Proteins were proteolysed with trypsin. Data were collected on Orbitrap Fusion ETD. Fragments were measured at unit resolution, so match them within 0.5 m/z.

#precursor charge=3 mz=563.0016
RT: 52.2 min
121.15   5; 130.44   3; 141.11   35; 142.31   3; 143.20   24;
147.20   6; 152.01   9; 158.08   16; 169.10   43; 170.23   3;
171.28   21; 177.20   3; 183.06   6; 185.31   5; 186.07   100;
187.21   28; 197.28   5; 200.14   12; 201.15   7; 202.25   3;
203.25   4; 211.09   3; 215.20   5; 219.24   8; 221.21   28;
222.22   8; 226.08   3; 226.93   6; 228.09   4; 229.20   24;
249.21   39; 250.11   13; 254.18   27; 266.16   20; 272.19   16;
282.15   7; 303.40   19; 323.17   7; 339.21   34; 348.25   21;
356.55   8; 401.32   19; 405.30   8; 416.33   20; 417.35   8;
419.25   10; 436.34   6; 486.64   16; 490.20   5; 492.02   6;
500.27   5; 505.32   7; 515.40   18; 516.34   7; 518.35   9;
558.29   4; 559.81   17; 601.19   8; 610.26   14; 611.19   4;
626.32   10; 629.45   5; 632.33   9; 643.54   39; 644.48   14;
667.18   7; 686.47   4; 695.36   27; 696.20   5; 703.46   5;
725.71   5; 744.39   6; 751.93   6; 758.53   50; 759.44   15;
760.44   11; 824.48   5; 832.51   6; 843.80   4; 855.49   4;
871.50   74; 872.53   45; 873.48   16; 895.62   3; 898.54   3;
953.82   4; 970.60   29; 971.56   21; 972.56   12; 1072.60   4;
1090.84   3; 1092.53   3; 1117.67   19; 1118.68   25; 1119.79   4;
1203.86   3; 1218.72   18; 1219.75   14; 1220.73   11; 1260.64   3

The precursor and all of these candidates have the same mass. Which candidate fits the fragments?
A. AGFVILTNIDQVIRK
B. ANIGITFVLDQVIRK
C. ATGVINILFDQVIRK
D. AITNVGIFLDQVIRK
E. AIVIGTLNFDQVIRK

Choose B, ANIGITFVLDQVIRK. b and y ions that find a matching peak: 10 for A, 18 for B, 7 for C, 12 for D and 9 for E.

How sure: 99%
Interpreted peaks: {"147.20": "y1 +K", "416.33": "y3 +IR", "515.40": "y4 +V", "643.54": "y5 +Q", "758.53": "y6 +D", "871.50": "y7 +L", "436.34": "y7^2+", "970.60": "y8 +V", "1117.67": "y9 +F", "559.81": "y9^2+", "1218.72": "y10 +T", "610.26": "y10^2+", "695.36": "y12^2+ +GI", "186.07": "b2 +AN", "626.32": "y5-NH3", "169.10": "b2-NH3", "282.15": "b3-NH3", "339.21": "b4-NH3", "158.08": "a2", "516.34": "y4 iso1", "644.48": "y5 iso1", "759.44": "y6 iso1", "872.53": "y7 iso1", "971.56": "y8 iso1", "1219.75": "y10 iso1"}